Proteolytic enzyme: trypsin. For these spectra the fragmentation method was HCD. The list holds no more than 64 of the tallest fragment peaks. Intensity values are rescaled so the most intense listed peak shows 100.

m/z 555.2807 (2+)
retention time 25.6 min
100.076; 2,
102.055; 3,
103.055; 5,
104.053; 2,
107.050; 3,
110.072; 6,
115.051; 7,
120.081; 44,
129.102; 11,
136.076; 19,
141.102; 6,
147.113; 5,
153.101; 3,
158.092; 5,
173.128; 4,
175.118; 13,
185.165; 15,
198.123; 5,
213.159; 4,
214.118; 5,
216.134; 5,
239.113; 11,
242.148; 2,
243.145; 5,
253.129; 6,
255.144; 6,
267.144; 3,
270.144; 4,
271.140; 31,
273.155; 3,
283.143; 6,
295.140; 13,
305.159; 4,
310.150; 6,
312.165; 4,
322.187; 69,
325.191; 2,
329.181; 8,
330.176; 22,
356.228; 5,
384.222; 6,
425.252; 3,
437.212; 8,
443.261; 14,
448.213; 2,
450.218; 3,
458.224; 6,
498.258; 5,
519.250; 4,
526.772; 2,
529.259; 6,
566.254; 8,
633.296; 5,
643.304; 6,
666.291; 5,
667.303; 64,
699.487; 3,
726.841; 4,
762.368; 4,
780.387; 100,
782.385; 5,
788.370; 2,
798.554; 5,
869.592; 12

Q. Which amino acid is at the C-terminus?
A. Arginine, written R.

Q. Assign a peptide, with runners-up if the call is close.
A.
* NSKITEDFR [90%]

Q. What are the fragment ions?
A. 102.055 imm(E), 120.081 imm(F), 158.092 y1-NH3, 175.118 y1, 198.123 internal SK-H2O, 216.134 internal SK, 305.159 y2-NH3, 312.165 b3-H2O, 322.187 y2, 330.176 b3, 425.252 b4-H2O, 437.212 y3, 443.261 b4, 498.258 y8 2+, 566.254 y4, 667.303 y5, 762.368 y6-H2O, 780.387 y6, 788.370 b7

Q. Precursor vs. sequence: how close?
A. Taking 555.2829 as the calculated m/z, the error equals -4.0 ppm.

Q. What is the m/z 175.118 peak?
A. It is y1 at m/z 175.118: the last residue (R), charge 1+.

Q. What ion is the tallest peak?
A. That's y6 at m/z 780.387, in other words the last 6 residues (ITEDFR), charge 1+.

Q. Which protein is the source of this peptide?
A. Acyl-CoA 6-desaturase (FADS2, O95864), residues 106 to 114.